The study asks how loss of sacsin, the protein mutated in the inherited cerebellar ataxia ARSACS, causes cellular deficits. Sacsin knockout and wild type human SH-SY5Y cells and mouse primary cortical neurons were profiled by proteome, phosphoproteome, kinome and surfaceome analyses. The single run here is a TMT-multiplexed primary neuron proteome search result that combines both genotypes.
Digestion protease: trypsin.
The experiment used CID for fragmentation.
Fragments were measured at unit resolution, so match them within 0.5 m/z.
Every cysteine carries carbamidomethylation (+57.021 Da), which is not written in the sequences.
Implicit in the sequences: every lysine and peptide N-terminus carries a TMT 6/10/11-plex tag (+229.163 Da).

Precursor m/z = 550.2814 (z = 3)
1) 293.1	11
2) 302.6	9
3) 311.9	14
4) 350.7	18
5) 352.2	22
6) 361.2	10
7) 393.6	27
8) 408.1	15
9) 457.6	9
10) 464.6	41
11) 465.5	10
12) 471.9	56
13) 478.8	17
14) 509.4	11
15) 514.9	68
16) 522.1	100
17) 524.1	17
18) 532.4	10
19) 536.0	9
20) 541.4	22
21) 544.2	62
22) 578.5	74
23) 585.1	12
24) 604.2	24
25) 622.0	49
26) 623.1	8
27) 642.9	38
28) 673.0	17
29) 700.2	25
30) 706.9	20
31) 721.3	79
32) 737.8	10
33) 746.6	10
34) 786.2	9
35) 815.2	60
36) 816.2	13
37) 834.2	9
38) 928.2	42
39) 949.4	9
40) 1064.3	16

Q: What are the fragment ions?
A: {"y(2) +HR": 311.9, "y(3) +C": 471.9, "y(4) +I": 585.1, "y(4)++": 293.1, "y(5) +D": 700.2, "y(5)++": 350.7, "y(6) +D": 815.2, "y(6)++": 408.1, "y(7) +I": 928.2, "y(7)++": 464.6, "b(3) +YQT": 622.0, "b(4) +V": 721.3, "b(4)++": 361.2, "b(5) +I": 834.2, "b(6) +D": 949.4, "b(7) +D": 1064.3, "b(10)++ +ICH": 737.8, "b(3)-H2O": 604.2, "parent-H2O+++": 544.2, "b(3) isotope": 623.1, "y(6) isotope": 816.2}

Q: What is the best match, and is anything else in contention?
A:
- YQTVIDDICHR (confidence 0.99)